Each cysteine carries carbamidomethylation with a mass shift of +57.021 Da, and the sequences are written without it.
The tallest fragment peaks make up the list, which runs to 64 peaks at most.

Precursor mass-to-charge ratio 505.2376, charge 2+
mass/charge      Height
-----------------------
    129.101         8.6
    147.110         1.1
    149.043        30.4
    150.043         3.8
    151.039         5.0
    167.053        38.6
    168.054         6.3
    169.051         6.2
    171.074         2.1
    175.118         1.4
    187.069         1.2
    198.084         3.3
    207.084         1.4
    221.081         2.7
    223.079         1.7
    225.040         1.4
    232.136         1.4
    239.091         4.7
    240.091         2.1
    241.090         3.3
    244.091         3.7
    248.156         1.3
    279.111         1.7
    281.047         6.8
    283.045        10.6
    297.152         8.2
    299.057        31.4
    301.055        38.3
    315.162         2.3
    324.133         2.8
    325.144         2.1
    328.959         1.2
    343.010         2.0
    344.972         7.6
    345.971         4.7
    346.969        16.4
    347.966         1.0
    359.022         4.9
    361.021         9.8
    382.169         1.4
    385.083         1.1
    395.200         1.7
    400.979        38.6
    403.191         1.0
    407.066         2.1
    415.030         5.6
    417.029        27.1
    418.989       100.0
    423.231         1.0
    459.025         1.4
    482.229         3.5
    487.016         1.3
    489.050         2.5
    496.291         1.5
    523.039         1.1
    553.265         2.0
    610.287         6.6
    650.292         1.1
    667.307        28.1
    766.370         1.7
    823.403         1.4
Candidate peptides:
* EGGVGGASYGR (prob. 0.90)
Modifications: none; Monoisotopic mass: 1008.4625 Da; Share of listed intensity explained: 11%; Backbone bonds with an ion: 9 of 10; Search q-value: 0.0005; Observed mass: 1008.461 Da; Residues whose order the peaks leave open: E1-G2
Peaks accounted for: 175.12 is y1 | 187.07 is b2 | 232.14 is y2 | 244.09 is b3 | 325.14 is b4-18 | 382.17 is b5-18 | 395.20 is y3 | 403.19 is y9-18^2+ | 482.23 is y4 | 553.27 is y5 | 610.29 is y6 | 650.29 is y7-17 | 667.31 is y7 | 766.37 is y8 | 823.40 is y9

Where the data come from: The sample: organism: Nicotiana benthamiana. Protease for the digest: trypsin. Data were collected with HCD fragmentation on Orbitrap Exploris 480.